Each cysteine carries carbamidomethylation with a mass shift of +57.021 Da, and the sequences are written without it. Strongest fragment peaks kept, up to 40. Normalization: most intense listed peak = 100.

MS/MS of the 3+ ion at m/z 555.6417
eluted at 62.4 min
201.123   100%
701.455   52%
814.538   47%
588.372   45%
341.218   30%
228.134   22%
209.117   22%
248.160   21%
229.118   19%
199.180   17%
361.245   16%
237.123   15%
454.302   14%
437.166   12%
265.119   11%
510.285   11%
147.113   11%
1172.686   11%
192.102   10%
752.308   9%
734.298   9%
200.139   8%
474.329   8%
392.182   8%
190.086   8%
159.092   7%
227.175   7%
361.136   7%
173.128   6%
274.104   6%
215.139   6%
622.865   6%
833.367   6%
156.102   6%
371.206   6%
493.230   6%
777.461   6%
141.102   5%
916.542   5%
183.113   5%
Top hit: DIYTGDSVLINIITK
Confidence: 0.99
Theoretical neutral mass: 1663.9033 Da
Error: +0.0 ppm
Explained intensity: 83%
Protein's organism: Drosophila melanogaster
Observed mass: 1663.903 Da
Order not fixed by the main ion series: D1-I2, G5-S7
Peaks accounted for: y1+ (147.113), internal-LI-CO (199.180), internal-IN-CO (200.139), a2+ (201.123), internal-IT (215.139), internal-LI (227.175), internal-IN (228.134), b2+ (229.118), internal-YT-CO (237.123), y2+ (248.160), internal-YT (265.119), internal-TGD (274.104), internal-LIN (341.218), internal-TGDS (361.136), y3+ (361.245), b3+ (392.182), internal-YTGD (437.166), internal-LINI (454.302), y4+ (474.329), b4+ (493.230), y5+ (588.372), y6+ (701.455), b7-H2O+ (734.298), b7+ (752.308), y7+ (814.538), b8-H2O+ (833.367), y11+ (1172.686)

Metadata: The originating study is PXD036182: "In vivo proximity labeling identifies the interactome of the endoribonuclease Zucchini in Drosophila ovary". The analysed material came from Drosophila melanogaster. Conditions of this sample: material: ovary; genotype: transgenic Zucchini-TurboID; treatment: bait: Zucchini-TurboID; extract: streptavidin-enriched biotinylated peptides. The peptides come from proteins digested with trypsin. Spectra were recorded on Orbitrap Eclipse using HCD fragmentation.